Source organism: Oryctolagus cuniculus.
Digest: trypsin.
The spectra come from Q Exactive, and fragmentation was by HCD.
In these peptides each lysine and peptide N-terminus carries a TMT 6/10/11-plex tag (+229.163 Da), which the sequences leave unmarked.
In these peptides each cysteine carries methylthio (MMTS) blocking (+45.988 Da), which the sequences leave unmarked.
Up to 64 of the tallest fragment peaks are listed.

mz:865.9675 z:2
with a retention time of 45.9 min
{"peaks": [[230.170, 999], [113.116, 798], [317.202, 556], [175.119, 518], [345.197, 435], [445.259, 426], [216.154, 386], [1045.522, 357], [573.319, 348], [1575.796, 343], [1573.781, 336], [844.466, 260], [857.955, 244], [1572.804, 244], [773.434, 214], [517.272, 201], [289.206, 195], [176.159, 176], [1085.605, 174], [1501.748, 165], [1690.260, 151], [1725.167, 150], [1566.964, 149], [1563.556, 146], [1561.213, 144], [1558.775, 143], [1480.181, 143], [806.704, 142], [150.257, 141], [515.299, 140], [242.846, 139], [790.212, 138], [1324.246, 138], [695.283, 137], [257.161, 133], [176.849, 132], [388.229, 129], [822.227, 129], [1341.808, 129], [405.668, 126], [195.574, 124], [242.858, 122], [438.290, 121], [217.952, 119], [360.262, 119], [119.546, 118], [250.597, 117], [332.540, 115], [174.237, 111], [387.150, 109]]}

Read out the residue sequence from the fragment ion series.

The neutral mass of the precursor (m/z 865.9675, 2+) is 1729.920 Da.

y series (read from the C-terminus; start 19.018, water plus a proton):
y1 175.119: +156.101 = R
y3 388.229: +213.110 = a gap (could be G + R, or N + V, in either order)
y4 517.272: +129.043 = E
y(n) 1045.522: +528.250 = residues left unassigned
From the last y ion to the whole peptide (MH+): 685.41 = residues left unassigned

The b ions, taken from the N-terminus, build up from a proton (1.007):
b1 317.202: +316.195 = S with the terminal +229.16
b2 445.259: +128.057 = Q
b3 573.319: +128.060 = Q
b5 773.434: +200.115 = a gap (could be L/I + S, or T + V, in either order)
b6 844.466: +71.032 = A
b8 1085.605: +241.139 = a gap (could be L/I + Q, in either order)

From b 573.319, y 1045.522 and the neutral mass: 113.09 = L/I
From b 773.434, y 1045.522 and the neutral mass: 87.02 = S
From b 1085.605, y 517.272 and the neutral mass: 129.06 = E

What the steps support is SQQLSA(241.139 Da)EE(213.110 Da)R; they leave the rest open. Read L as L or I.

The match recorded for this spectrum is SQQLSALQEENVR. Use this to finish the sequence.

LQ weighs 241.143, for the gap of 241.139.
NV weighs 213.111, for the gap of 213.110.
Total: 1729.916 Da calculated, 1729.920 Da from the precursor.

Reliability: 99%
Ion assignments: 175.119 = y(1); 230.170 = tag ion; 257.161 = y(2)-NH3; 289.206 = a(1); 317.202 = b(1); 387.150 = internal QEE; 388.229 = y(3); 445.259 = b(2); 517.272 = y(4); 573.319 = b(3); 773.434 = b(5); 844.466 = b(6); 1045.522 = y(9); 1085.605 = b(8)